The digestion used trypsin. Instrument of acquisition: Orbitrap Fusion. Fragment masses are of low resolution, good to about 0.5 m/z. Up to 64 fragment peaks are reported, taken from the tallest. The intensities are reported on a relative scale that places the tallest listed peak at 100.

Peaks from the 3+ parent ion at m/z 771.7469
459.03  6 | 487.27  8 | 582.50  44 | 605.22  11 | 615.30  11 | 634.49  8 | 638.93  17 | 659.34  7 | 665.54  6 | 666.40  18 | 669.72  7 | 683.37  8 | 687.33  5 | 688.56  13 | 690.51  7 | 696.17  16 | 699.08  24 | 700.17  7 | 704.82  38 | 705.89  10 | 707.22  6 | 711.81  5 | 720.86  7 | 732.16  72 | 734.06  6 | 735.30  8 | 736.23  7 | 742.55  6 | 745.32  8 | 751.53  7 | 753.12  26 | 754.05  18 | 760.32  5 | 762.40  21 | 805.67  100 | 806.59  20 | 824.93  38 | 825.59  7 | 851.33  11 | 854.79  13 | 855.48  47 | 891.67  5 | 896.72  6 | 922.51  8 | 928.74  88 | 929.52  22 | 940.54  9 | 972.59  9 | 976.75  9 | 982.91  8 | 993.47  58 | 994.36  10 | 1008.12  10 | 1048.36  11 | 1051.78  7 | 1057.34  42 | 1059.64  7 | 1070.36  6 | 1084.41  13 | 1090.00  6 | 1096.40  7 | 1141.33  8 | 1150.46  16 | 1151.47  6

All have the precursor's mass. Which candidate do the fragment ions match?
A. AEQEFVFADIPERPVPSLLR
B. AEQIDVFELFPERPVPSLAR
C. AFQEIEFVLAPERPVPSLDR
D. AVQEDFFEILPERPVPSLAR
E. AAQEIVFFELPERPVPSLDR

A
The b and y ion matches total 15 for A, 4 for B, 2 for C, 3 for D and 3 for E.

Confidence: 99%
Identified fragments: y10++ 582.50, b5 605.22, b11-H2O++ 615.30, y11++ 638.93, y6-H2O 666.40, y12++ 696.17, y13++ 732.16, y14++ 805.67, b7 851.33, y15++ 855.48, b8 922.51, y16++ 928.74, y17++ 993.47, y18++ 1057.34, b10 1150.46, b10 isotope 1151.47